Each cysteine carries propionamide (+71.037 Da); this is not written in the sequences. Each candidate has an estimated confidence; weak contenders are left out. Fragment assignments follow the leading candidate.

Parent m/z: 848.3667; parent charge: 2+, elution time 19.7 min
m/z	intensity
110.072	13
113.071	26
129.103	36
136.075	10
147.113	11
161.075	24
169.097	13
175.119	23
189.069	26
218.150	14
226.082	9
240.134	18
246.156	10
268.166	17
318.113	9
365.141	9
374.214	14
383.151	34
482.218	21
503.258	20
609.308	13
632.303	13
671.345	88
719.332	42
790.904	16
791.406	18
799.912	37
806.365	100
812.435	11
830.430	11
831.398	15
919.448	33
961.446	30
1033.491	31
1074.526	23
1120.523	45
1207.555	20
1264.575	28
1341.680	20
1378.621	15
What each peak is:
mz,ion
175.119,y1
246.156,y2
374.214,y3
503.258,y4
632.303,y5
719.332,y6
806.365,y7
919.448,y8
1033.491,y9
1120.523,y10
1207.555,y11
1264.575,y12
1378.621,y13
189.069,b2
318.113,b3
161.075,a2
Peptide call: GMENGSSNLSSEEQAR 0.99
Cleavages seen: 14 of 15
Peptide ends: one end was not made by the enzyme
Residues whose order the peaks leave open: G1-M2

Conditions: Cleaved with trypsin. MS instrument: Q Exactive.